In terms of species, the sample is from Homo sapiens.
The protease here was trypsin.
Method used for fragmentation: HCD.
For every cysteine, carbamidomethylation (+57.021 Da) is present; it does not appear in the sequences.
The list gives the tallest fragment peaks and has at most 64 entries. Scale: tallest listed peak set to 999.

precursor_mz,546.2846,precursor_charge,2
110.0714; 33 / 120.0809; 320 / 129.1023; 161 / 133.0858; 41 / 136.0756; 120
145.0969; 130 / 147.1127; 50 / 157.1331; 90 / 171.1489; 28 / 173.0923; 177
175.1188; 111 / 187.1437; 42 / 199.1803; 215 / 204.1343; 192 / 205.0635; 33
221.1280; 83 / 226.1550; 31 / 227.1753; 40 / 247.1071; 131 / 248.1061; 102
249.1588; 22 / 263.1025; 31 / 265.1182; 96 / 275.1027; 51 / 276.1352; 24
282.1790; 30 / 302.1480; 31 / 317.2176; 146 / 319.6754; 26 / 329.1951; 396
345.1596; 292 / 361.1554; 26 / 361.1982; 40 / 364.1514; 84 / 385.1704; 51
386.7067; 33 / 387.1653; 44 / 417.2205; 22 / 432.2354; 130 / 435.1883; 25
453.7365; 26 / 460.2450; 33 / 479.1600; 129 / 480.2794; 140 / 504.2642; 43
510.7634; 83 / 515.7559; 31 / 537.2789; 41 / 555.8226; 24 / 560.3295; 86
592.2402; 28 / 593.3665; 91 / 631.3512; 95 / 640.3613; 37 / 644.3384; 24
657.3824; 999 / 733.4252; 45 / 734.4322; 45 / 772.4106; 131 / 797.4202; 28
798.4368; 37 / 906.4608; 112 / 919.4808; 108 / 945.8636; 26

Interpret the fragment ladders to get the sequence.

Given a precursor m/z of 546.2846 and a charge of 2+, the neutral mass equals 1090.555 Da.

Starting from water plus a proton (19.018), the y series reads from the C-terminus:
y1 175.1188: +156.1010 = R
y2 361.1982: +186.0794 = W
y3 432.2354: +71.0372 = A
y4 560.3295: +128.0941 = K
y5 657.3824: +97.0529 = P
y6 772.4106: +115.0282 = D
y7 919.4808: +147.0702 = F
Last y ion to whole peptide (MH+): 172.08 = maybe A + T; order not shown

b-ion series, N-terminus onward, starting at 1.007 (a proton):
b2 173.0923: +172.0850 = maybe A + T; order not shown
b4 435.1883: +262.0960 = maybe D + F, or M + M; order not shown

Reading, N- to C-terminus: <172.0850>FDPKAWR (unresolved stretches are given as masses).

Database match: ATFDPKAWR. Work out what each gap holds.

AT weighs 172.085, for the gap of 172.0850.
Total: 1090.556 Da calculated, 1090.555 Da from the precursor.

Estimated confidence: high, 99%
Labelled peaks: 120.0809 Imm-F; 145.0969 a2; 173.0923 b2; 175.1188 y1; 226.1550 int(PK); 263.1025 int(FD); 302.1480 b3-H2O; 329.1951 y5++; 361.1982 y2; 364.1514 int(TFD); 386.7067 y6++; 432.2354 y3; 435.1883 b4; 460.2450 y7++; 510.7634 y8++; 537.2789 p-H2O++; 560.3295 y4; 640.3613 y5-NH3; 657.3824 y5; 772.4106 y6; 919.4808 y7